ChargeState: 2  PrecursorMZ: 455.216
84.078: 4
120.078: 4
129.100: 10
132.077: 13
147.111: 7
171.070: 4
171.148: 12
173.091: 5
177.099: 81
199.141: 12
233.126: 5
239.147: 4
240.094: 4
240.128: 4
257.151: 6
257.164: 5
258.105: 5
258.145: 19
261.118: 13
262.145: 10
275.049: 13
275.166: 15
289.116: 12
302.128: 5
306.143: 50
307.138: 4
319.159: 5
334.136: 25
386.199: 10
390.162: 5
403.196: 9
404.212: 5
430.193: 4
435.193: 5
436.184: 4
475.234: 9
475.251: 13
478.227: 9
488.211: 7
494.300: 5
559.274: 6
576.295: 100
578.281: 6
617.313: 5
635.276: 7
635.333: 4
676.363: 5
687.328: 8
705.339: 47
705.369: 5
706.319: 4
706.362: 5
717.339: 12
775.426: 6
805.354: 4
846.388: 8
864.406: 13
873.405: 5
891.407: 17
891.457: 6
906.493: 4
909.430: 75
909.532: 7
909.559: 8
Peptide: [+57.0215]-FETAEQK, probability 85%
Modified residues: carbamidomethylation on the N-terminus
Formula: C39H60N10O15
Matched intensity: 61%
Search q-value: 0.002
From protein: DNA-binding protein HU (hup, O25506)
Protein positions: 51-57
Precursor neutral mass: 908.417 Da
Order taken from the database: none
Peak annotations: immonium F 120.08; y1-H2O 129.10; y1 147.11; TA internal 173.09; a1 177.10; EQ internal 258.11; y2-NH3 258.15; a2 306.14; b2 334.14; y3-H2O 386.20; y3 404.21; TAEQ internal 430.19; b3 435.19; y4 475.25; b4-H2O 488.21; y5-NH3 559.27; y5 576.30; b5 635.28; y6-H2O 687.33; y6 705.34; precursor 909.43

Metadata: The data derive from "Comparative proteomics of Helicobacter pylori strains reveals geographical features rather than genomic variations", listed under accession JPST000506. Sample conditions: organism: Helicobacter pylori. Proteins were cut into peptides with trypsin.